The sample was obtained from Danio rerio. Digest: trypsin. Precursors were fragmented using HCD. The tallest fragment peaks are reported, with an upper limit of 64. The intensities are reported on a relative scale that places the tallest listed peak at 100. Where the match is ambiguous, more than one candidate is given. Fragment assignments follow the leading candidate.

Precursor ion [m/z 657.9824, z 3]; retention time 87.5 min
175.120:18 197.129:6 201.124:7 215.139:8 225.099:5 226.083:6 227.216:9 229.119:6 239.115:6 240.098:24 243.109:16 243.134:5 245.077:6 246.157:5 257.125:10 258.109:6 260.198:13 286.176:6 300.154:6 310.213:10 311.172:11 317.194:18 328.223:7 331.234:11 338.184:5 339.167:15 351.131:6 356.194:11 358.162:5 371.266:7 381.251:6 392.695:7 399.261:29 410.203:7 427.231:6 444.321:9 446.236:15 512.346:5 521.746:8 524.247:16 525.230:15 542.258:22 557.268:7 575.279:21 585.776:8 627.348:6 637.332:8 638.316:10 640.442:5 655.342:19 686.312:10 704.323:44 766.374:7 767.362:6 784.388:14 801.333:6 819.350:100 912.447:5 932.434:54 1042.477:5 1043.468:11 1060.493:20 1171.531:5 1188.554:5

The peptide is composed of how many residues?
17 residues in total.

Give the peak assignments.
[(175.120, "y1"), (246.157, "y2"), (317.194, "y3"), (446.236, "y4"), (575.279, "y5"), (704.323, "y6"), (819.350, "y7"), (932.434, "y8"), (1060.493, "y9"), (1188.554, "y10"), (243.109, "b2"), (356.194, "b3"), (427.231, "b4"), (542.258, "b5"), (655.342, "b6"), (784.388, "b7"), (912.447, "b8"), (557.268, "y5-H2O"), (686.312, "y6-H2O"), (801.333, "y7-H2O"), (1042.477, "y9-H2O"), (1043.468, "y9-NH3"), (521.746, "y9-H2O++"), (1171.531, "y10-NH3"), (585.776, "y10-H2O++"), (225.099, "b2-H2O"), (226.083, "b2-NH3"), (338.184, "b3-H2O"), (339.167, "b3-NH3"), (410.203, "b4-NH3"), (524.247, "b5-H2O"), (525.230, "b5-NH3"), (637.332, "b6-H2O"), (638.316, "b6-NH3"), (766.374, "b7-H2O"), (767.362, "b7-NH3"), (627.348, "a6"), (201.124, "DL-CO internal"), (215.139, "LE-CO internal"), (229.119, "DL internal"), (240.098, "EQ-H2O internal"), (243.134, "LE internal"), (245.077, "DE internal"), (257.125, "QQ internal"), (258.109, "EQ internal"), (300.154, "IAD internal"), (358.162, "DLE internal")]

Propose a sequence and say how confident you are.
QNIADLEQQLDEEEAAR [secure, 99%]

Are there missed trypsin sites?
Zero missed sites.

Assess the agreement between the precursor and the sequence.
We calculate m/z 657.9800, so the error is +3.7 ppm.

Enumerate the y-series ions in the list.
y1, y2, y3, y4, y5, y6, y7, y8, y9 and y10.